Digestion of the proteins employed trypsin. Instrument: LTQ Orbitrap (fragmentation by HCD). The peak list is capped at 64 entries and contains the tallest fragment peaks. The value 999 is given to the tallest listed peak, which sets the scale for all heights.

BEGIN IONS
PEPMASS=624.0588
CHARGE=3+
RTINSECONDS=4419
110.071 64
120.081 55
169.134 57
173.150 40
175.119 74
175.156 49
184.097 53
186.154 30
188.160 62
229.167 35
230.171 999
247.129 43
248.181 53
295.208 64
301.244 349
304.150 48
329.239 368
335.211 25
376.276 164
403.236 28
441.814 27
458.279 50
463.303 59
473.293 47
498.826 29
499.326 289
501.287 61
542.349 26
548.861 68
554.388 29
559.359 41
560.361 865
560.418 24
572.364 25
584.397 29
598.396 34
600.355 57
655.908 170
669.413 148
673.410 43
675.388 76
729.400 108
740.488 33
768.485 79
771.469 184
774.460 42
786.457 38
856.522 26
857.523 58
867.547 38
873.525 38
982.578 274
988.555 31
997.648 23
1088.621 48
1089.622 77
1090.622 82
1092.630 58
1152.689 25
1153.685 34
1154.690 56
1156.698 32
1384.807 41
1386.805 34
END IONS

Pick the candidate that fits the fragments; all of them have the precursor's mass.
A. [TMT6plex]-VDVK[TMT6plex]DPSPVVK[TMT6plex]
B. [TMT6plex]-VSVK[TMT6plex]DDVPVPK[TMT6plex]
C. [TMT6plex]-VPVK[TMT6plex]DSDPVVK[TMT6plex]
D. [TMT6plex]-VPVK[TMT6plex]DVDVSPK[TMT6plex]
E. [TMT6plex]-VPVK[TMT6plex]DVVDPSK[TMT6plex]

Option E.

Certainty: high, 99%
Fragment annotation:
m/z 376.276: y1 +K[TMT6plex]
m/z 560.361: y3 +PS
m/z 675.388: y4 +D
m/z 774.460: y5 +V
m/z 873.525: y6 +V
m/z 988.555: y7 +D
m/z 673.410: y8²⁺ +K[TMT6plex]
m/z 771.469: y10²⁺ +PV
m/z 329.239: b1 +[TMT6plex]-V
m/z 441.814: b4²⁺ +PVK[TMT6plex]
m/z 997.648: b5 +D
m/z 499.326: b5²⁺
m/z 548.861: b6²⁺ +V
m/z 598.396: b7²⁺ +V
m/z 655.908: b8²⁺ +D
m/z 542.349: y3-H2O
m/z 301.244: a1
m/z 473.293: internal K[TMT6plex]D
m/z 554.388: internal PVK[TMT6plex]
m/z 572.364: internal VK[TMT6plex]D
m/z 669.413: internal PVK[TMT6plex]D
m/z 768.485: internal PVK[TMT6plex]DV
m/z 867.547: internal PVK[TMT6plex]DVV
m/z 230.171: whole tag